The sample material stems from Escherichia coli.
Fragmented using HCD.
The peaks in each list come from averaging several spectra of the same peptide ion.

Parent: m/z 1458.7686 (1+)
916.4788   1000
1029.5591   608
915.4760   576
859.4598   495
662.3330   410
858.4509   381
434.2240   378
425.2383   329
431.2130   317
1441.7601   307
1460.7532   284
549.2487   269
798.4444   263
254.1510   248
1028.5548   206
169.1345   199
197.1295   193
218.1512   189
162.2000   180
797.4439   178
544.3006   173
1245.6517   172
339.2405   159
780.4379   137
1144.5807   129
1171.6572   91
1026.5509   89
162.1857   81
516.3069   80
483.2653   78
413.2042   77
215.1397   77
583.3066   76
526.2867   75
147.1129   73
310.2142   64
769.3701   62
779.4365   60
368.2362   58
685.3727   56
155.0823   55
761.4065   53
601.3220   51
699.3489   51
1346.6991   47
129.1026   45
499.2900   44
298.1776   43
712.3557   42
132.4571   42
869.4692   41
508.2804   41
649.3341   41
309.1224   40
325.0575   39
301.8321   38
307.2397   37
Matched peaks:
mz,ion
129.1026,y1-18
147.1129,y1
215.1397,b2
218.1512,y2
254.1510,int GPV
310.2142,int PVI
425.2383,int PVID
431.2130,b4
434.2240,y4
516.3069,a5
544.3006,b5
549.2487,y5
601.3220,b6
662.3330,y6
761.4065,y7
779.4365,b8-18
797.4439,b8
858.4509,y8
915.4760,y9
1028.5548,y10
1441.7601,prec-17
Putative peptide: LTTDIGPVIDSEAK [99%]
Cleavages seen: 10 of 13
Protein's organism: Escherichia coli